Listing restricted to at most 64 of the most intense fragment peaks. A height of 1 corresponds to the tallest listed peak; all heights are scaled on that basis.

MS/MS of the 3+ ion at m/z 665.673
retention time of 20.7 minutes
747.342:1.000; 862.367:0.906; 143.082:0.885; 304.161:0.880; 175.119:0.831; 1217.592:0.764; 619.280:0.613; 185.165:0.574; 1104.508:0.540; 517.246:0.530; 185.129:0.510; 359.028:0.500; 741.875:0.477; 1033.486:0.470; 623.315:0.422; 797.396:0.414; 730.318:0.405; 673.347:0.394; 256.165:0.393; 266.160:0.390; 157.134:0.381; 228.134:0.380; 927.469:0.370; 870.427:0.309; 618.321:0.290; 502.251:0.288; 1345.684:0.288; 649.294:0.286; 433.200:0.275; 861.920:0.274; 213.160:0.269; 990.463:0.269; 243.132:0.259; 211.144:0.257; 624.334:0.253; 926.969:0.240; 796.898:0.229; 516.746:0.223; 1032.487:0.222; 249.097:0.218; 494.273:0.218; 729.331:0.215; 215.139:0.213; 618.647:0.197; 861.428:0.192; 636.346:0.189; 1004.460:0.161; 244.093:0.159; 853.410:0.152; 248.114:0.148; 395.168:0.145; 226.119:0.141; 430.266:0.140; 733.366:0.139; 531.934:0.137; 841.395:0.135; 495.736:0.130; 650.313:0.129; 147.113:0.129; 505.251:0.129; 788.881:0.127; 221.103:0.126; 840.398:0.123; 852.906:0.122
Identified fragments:
- y1 +R, 175.119
- y2 +E, 304.161
- y3 +E, 433.200
- y4 +W, 619.280
- y5 +Q, 747.342
- y6 +D, 862.367
- y7 +K, 990.463
- y7++, 495.736
- y8 +N, 1104.508
- y9 +L, 1217.592
- y10 +K, 1345.684
- y10++, 673.347
- y11++ +H, 741.875
- y13++ +EQ, 870.427
- y14++ +L, 926.969
- b1 +(carb)-V, 143.082
- b2 +L, 256.165
- y5-H2O, 729.331
- y5-NH3, 730.318
- y11-NH3++, 733.366
- y12-H2O++, 796.898
- y12-NH3++, 797.396
- y13-H2O++, 861.428
- y13-NH3++, 861.920
- b8-H2O++, 494.273
- int LE-CO, 215.139
- int LN, 228.134
- int LE, 243.132
- int DQ, 244.093
- int HK, 266.160
- int EQH, 395.168
- y14++ iso1, 927.469
Proposed peptide: (carb)-VLEQHKLNKDQWEER
Assignment confidence: 0.99
Other candidates: none found
Mods: carbamylation on the N-terminus; Intensity explained: 62%; Cleavages seen: 13 of 14; Protein: Moesin (MSN, P26038); Protein's organism: Homo sapiens; Neutral mass: 1993.997 Da; Residues whose order the peaks leave open: E3-Q4

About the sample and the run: In terms of species, the sample is from Homo sapiens. Conditions of this sample: material: lung tissue; clinical group: adjacent non-tumor lung; method: label-free LC-MS/MS, Q Exactive, basic reversed-phase fractionation; fraction: bRPLC fraction 11. The peptides come from proteins digested with trypsin. Frag. method: HCD.